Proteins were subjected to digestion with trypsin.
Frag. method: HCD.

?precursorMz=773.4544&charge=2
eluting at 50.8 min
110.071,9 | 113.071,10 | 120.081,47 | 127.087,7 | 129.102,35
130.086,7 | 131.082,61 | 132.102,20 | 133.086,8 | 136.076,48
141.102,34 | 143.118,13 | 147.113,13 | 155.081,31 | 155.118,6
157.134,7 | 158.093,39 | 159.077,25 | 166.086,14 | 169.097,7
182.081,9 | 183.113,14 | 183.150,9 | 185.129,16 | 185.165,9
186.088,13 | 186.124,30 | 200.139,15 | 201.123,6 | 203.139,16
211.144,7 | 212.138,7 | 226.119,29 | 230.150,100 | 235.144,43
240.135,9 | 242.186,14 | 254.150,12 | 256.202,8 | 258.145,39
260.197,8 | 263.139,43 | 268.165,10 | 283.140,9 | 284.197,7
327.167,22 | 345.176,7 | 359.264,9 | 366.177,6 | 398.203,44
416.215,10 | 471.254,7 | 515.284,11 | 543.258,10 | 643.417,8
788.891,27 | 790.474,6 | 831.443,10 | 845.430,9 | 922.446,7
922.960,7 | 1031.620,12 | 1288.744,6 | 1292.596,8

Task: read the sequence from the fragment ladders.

Precursor m/z 773.4544 at 2+ works out to 1544.894 Da neutral mass.

Here is the y series, read from the C-terminus and starting from water plus a proton (19.018):
y1 147.113: +128.095 = K
y2 260.197: +113.084 = L/I
y3 359.264: +99.067 = V
y 643.417: +284.153 = a gap that could be Q + R
y 790.474: +147.057 = F
y 1031.620: +241.146 = a gap that could be L/I + Q
y 1288.744: +257.124 = a gap that could be A + W, or E + K
Last y ion to whole peptide (MH+): 257.16 = a gap that could be E + K, or R + T

The b ions, taken from the N-terminus, build up from a proton (1.007):
b1 159.077: +158.070 = T with the terminal +57.02
b2 258.145: +99.068 = V
b3 345.176: +87.031 = S
b4 416.215: +71.039 = A
b5 515.284: +99.069 = V

From these steps alone: (cam)-TVSAV<gap 241.146>F<gap 284.153>VLK. Any L could be I.

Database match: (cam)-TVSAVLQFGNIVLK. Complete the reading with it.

- LQ: calculated 241.143, observed 241.146
- GNI: calculated 284.148, observed 284.153
The whole peptide comes to 1544.893 Da, against 1544.894 measured.

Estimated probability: 90%
Interpreted peaks: 120.081 (imm(F)), 129.102 (y1-H2O), 130.086 (y1-NH3), 131.082 (a1), 147.113 (y1), 159.077 (b1), 230.150 (a2), 240.135 (b2-H2O), 242.186 (y2-H2O), 258.145 (b2), 260.197 (y2), 284.197 (int(AVL)), 327.167 (b3-H2O), 345.176 (b3), 359.264 (y3), 398.203 (b4-H2O), 416.215 (b4), 515.284 (b5), 643.417 (y6), 790.474 (y7), 1031.620 (y9), 1288.744 (y12)